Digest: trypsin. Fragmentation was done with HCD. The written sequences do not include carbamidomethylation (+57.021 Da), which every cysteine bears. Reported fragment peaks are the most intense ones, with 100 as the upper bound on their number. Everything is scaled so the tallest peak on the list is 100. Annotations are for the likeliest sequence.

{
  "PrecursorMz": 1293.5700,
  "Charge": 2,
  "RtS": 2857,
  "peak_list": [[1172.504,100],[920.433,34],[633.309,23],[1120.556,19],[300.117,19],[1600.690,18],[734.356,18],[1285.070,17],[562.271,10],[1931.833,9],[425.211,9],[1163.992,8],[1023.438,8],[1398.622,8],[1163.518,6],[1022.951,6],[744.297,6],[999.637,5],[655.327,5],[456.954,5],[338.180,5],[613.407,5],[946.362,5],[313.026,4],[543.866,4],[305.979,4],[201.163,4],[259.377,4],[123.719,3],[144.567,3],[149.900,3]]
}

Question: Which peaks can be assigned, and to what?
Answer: 338.180 (y2), 425.211 (y3), 562.271 (y4), 633.309 (y5), 734.356 (y6), 920.433 (y7), 1120.556 (y9), 1398.622 (y11), 1600.690 (y13), 1931.833 (y16), 1022.951 (y17^2), 1172.504 (y20^2), 655.327 (b6), 1163.518 (y20-18^2), 1163.992 (y20-17^2), 1285.070 (precursor-17^2), 300.117 (int PSD)

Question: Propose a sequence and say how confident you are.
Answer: LEPSDLSEDSDYDSIWTAHSYR
Est. probability: 0.99

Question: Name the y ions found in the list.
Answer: y2, y3, y4, y5, y6, y7, y9, y11, y13, y16, y17 and y20.

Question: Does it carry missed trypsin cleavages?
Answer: No missed cleavages.

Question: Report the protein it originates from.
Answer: Rho guanine nucleotide exchange factor 7 (ARHGEF7, Q14155), residues 765 to 786.